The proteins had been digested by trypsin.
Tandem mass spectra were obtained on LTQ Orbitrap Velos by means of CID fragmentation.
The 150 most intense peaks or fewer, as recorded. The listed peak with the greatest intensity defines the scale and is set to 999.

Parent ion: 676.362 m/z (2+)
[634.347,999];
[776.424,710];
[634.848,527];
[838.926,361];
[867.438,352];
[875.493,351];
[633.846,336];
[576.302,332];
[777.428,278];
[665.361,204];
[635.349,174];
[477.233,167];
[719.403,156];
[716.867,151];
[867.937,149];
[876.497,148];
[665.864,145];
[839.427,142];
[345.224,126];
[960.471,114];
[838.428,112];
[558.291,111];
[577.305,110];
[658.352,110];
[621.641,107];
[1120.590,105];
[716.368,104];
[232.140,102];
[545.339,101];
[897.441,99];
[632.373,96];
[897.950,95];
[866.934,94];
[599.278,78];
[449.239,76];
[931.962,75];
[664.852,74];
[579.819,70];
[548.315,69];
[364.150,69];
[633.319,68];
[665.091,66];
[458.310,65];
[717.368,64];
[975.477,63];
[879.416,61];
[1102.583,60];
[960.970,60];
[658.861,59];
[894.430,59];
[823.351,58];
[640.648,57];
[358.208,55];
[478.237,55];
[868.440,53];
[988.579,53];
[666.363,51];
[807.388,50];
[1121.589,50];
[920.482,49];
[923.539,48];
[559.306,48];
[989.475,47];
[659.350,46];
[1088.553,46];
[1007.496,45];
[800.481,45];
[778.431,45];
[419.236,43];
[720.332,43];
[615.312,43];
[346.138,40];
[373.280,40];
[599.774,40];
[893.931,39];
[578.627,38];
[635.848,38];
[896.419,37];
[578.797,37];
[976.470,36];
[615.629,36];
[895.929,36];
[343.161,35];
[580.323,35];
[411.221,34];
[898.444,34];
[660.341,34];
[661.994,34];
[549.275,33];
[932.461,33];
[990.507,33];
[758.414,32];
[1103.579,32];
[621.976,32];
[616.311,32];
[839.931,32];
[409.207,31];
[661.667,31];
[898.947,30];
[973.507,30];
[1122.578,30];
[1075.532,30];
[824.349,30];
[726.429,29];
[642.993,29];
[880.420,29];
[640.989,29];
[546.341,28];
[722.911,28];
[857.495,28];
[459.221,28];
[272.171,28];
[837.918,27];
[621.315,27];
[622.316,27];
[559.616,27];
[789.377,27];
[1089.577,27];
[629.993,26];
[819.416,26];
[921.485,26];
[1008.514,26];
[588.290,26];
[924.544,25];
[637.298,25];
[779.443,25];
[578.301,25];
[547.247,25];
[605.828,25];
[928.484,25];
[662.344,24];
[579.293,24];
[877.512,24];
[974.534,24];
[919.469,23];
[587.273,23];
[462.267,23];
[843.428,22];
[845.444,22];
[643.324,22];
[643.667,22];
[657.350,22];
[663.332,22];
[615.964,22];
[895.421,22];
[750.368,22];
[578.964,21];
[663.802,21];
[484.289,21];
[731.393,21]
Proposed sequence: FSEIVGSSSIIGR
Confidence in the match: confident, 99%
Modified residues: none; Matched intensity: 33%; Bond coverage: 10 of 12; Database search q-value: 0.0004; Measured neutral mass: 1350.709 Da; Residues whose order the peaks leave open: F1-S2, G12-R13
Fragment annotation: 232.140 y(2), 345.224 y(3), 458.310 y(4), 545.339 y(5), 632.373 y(6), 719.403 y(7), 776.424 y(8), 875.493 y(9), 988.579 y(10), 559.306 y(11)++, 364.150 b(3), 477.233 b(4), 576.302 b(5), 633.319 b(6), 807.388 b(8), 894.430 b(9), 1007.496 b(10), 1120.590 b(11), 758.414 y(8)-H2O, 346.138 b(3)-H2O, 459.221 b(4)-H2O, 558.291 b(5)-H2O, 615.312 b(6)-H2O, 789.377 b(8)-H2O, 1102.583 b(11)-H2O, 449.239 a(4), 478.237 b(4) iso1, 546.341 y(5) iso1, 577.305 b(5) iso1, 616.311 b(6)-H2O iso1, 777.428 y(8) iso1, 778.431 y(8) iso2, 876.497 y(9) iso1, 1103.579 b(11)-H2O iso1, 1121.589 b(11) iso1